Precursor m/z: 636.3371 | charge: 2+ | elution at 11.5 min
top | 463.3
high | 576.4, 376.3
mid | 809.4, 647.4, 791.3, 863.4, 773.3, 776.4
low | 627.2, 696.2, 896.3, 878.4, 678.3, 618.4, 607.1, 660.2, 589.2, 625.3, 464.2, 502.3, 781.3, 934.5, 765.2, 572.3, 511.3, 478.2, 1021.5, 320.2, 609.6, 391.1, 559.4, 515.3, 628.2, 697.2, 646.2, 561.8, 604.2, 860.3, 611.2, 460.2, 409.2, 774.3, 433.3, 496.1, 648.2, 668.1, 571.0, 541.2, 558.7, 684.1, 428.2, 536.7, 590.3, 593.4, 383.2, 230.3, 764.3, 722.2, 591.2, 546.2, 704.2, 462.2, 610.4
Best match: YSSASEAISK[TMT6plex] 99%
Chemical formula: C52[13C]4H91N12[15N]O20
Error: -0.9 ppm
Matched intensity: 80%
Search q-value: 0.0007
Measured neutral mass: 1270.660 Da
Residues whose order the peaks leave open: Y1-S2
Annotation: 376.3 is y1 | 463.3 is y2 | 576.4 is y3 | 647.4 is y4 | 776.4 is y5 | 863.4 is y6 | 934.5 is y7 | 1021.5 is y8 | 511.3 is y8^2 | 625.3 is b6 | 696.2 is b7 | 809.4 is b8 | 896.3 is b9 | 559.4 is y3-17 | 320.2 is b3-18 | 391.1 is b4-18 | 478.2 is b5-18 | 607.1 is b6-18 | 678.3 is b7-18 | 791.3 is b8-18 | 878.4 is b9-18 | 781.3 is a8 | 627.2 is p-18^2 | 464.2 is y2 iso1 | 697.2 is b7 iso1

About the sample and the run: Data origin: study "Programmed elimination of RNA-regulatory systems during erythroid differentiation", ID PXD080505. Species listed for the study: Homo sapiens and Mus musculus. The sample: material: sorted blood reticulocytes; method: TMT multiplexed, SPS-MS3 with FAIMS; fraction: BPRP fraction 07. Protein digestion was performed with trypsin. Peptides were fragmented with CID. Fragment masses are of low resolution, good to about 0.5 m/z.